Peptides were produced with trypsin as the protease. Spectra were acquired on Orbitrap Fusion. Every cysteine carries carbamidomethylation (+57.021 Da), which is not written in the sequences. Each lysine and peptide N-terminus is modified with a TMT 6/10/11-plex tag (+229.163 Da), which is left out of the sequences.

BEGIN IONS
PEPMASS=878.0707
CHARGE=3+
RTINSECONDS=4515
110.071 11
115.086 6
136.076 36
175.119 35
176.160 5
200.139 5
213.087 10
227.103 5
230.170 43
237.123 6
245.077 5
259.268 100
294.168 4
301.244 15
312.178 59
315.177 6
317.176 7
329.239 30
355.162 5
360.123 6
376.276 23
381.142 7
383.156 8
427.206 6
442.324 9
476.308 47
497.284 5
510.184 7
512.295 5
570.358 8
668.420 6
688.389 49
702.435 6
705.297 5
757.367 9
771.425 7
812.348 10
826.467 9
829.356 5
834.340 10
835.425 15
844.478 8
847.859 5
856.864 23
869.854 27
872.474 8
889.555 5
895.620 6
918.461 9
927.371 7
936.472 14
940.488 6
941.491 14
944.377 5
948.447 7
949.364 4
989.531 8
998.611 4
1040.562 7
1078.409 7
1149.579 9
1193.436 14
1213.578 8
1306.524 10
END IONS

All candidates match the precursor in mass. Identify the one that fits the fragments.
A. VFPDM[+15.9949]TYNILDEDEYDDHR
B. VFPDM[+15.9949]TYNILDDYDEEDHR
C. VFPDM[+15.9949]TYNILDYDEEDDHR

Best fit: A
Matched b and y ions stand at 15 for A, 12 for B and 12 for C.

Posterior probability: 0.90
Ions assigned:
110.071  imm. H
136.076  imm. Y
175.119  y1
213.087  internal PD
230.170  cleaved tag
245.077  internal DE
294.168  y2-H2O
301.244  a1
312.178  y2
329.239  b1
360.123  internal PDM[+15.9949]
427.206  y3
476.308  b2
688.389  b4
705.297  y5
771.425  b5-CH4SO
834.340  y6
835.425  b5
872.474  b6-CH4SO
918.461  b6-H2O
936.472  b6
949.364  y7
1078.409  y8
1149.579  b8-CH4SO
1193.436  y9
1213.578  b8
1306.524  y10